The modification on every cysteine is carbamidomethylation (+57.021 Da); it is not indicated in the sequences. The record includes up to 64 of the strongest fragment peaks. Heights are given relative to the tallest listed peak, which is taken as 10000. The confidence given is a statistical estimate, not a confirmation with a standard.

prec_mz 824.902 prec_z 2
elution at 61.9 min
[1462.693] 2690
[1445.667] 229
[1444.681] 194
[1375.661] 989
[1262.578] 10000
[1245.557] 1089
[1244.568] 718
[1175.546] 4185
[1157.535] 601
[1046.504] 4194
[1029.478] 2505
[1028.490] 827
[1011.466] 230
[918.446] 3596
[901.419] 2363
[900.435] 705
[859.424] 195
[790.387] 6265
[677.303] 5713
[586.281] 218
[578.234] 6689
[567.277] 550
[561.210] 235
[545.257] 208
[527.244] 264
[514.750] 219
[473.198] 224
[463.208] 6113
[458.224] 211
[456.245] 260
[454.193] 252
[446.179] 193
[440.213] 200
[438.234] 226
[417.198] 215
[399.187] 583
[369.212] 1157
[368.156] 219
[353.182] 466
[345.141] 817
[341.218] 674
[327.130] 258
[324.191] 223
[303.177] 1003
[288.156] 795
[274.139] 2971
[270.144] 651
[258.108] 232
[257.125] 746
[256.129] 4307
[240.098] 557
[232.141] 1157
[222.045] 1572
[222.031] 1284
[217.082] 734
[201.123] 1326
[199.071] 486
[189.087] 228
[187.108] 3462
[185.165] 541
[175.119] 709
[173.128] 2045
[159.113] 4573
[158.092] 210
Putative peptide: SVSLSEQQLVDCAGR
Confidence: 99%
Modifications: only the fixed ones; Calculated monoisotopic mass: 1647.7886 Da; Cleavages seen: 13 of 14; From protein: Thiol protease aleurain-like (KK1_031518, A0A151RWE0); Measured neutral mass: 1647.789 Da; Order not fixed by the main ion series: S1-V2
Annotation:
158.09: y1-NH3
159.11: a2
173.13: int(SL-CO)
175.12: y1
187.11: b2
189.09: int(SE-CO)
199.07: int(SE-H2O)
201.12: int(SL)
217.08: int(SE)
232.14: y2
240.10: int(EQ-H2O)
256.13: b3-H2O
257.13: int(QQ)
258.11: int(EQ)
270.14: int(SLS-H2O)
274.14: b3
288.16: int(SLS)
303.18: y3
327.13: int(SEQ-H2O)
341.22: int(QLV)
345.14: int(SEQ)
369.21: b4-H2O
417.20: int(SLSE)
446.18: y4-NH3
456.25: b5-H2O
458.22: int(LSEQ)
463.21: y4
473.20: int(SEQQ)
514.75: y9-H2O(2+)
561.21: y5-NH3
578.23: y5
677.30: y6
790.39: y7
900.44: y8-H2O
901.42: y8-NH3
918.45: y8
1028.49: y9-H2O
1029.48: y9-NH3
1046.50: y9
1157.54: y10-H2O
1175.55: y10
1244.57: y11-H2O
1245.56: y11-NH3
1262.58: y11
1375.66: y12
1444.68: y13-H2O
1445.67: y13-NH3
1462.69: y13

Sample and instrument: Sample: Cajanus cajan. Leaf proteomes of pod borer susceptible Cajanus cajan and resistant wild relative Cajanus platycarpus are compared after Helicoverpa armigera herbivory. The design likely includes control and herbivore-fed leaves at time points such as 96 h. Leaf protein extraction, FASP digestion with trypsin, C18 stage-tip cleanup, LC-MS/MS on Q Exactive HF. Conditions of this sample: material: leaf. The digesting enzyme was trypsin. MS/MS acquired on Q Exactive HF.